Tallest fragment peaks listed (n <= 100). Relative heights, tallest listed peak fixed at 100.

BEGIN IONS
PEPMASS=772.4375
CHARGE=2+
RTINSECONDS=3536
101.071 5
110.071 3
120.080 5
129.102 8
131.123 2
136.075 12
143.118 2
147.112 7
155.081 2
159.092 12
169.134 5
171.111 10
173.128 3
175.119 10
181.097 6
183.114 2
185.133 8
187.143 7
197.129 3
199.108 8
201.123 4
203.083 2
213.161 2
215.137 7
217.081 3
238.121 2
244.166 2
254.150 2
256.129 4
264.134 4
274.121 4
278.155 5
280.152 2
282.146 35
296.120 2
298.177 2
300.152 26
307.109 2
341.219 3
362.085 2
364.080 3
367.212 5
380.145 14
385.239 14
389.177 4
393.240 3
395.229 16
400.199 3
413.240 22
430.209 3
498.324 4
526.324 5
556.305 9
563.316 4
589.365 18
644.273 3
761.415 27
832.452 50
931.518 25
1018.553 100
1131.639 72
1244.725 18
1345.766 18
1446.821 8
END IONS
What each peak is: a2 (171.111), internal IS-28 (173.128), y1 (175.119), b2-18 (181.097), internal IS-18 (183.114), internal TI-28 (187.143), internal TI-18 (197.129), b2 (199.108), internal IS (201.123), internal TI (215.137), internal DT (217.081), b3-18 (282.146), b3 (300.152), b4-18 (395.229), b4 (413.240), b5 (526.324), y5 (589.365), y7 (761.415), y8 (832.452), y9 (931.518), y10 (1018.553), y11 (1131.639), y12 (1244.725), y13 (1345.766), y14 (1446.821)
Sequence: PTTIISVAGDTVTLR 99%
Calculated mass: 1542.8617 Da
Intensity explained: 74%
Bonds covered: 10 of 14
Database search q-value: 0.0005
Source protein: Fatty acid-binding protein, heart (EOD39_16569, A0A444V5K4)
Residues: 39-53

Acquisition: The sample analysed here came from Acipenser baerii. Digestion: trypsin. MS used: Orbitrap Exploris 480.